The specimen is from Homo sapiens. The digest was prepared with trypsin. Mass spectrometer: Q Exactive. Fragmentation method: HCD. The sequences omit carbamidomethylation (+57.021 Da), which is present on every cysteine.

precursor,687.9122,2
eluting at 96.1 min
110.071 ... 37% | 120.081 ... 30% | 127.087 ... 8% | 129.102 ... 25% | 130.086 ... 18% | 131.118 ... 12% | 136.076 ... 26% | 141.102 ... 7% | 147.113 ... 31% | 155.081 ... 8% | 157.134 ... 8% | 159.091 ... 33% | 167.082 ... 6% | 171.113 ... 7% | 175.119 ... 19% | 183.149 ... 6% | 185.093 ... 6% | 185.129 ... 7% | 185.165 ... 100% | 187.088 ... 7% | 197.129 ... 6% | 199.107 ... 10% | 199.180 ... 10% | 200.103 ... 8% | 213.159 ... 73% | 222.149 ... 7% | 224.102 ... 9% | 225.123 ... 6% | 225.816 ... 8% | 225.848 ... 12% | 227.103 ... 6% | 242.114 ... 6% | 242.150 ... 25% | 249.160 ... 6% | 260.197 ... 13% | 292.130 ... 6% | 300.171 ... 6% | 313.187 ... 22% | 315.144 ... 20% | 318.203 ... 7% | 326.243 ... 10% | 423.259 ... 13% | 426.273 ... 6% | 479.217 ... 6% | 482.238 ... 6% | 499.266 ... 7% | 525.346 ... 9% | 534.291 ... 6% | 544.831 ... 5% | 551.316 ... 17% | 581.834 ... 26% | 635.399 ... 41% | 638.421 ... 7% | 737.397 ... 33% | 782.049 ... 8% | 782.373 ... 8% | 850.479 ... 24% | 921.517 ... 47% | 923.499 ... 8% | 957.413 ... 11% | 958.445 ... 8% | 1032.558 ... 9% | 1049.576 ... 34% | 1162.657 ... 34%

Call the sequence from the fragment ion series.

Precursor m/z = 687.9122, charge = 2+, neutral mass = 1373.810 Da.

y-ion ladder, read starting at the C-terminus, from H2O plus a proton (19.018):
y1 147.113: +128.095 = K
y2 260.197: +113.084 = L/I
y3 423.259: +163.062 = Y
y4 551.316: +128.057 = Q
y5 737.397: +186.081 = W
y6 850.479: +113.082 = L/I
y7 921.517: +71.038 = A
y8 1049.576: +128.059 = Q
y9 1162.657: +113.081 = L/I
Difference between MH+ and the last y ion: 212.16 = possibly L/I + V (order not shown)

The b series goes from the N-terminus, and its starting value is a proton (1.007):
b2 213.159: +212.152 = possibly L/I + V (order not shown)
b3 326.243: +113.084 = L/I
b? 638.421: +312.178 = a gap, not read here

Putting the steps together: [212.152]LQALWQYLK. This is not a full sequence. L is written for L/I.

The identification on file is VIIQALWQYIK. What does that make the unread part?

212.152 Da is VI, whose residues add up to 212.152.
The whole peptide comes to 1373.807 Da, against 1373.810 measured.

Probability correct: 99%
Annotation: 147.113 is y1; 260.197 is y2; 423.259 is y3; 551.316 is y4; 737.397 is y5; 850.479 is y6; 921.517 is y7; 1049.576 is y8; 1162.657 is y9; 581.834 is y9^2+; 213.159 is b2; 326.243 is b3; 638.421 is b6; 129.102 is y1-H2O; 130.086 is y1-NH3; 534.291 is y4-NH3; 1032.558 is y8-NH3; 185.165 is a2; 157.134 is internal AL-CO; 185.129 is internal AL; 200.103 is internal QA; 242.150 is internal IQ; 292.130 is internal QY; 300.171 is internal LW; 313.187 is internal IQA; 315.144 is internal WQ; 426.273 is internal IIQA; 499.266 is internal QALW; 136.076 is Y immonium; 159.091 is W immonium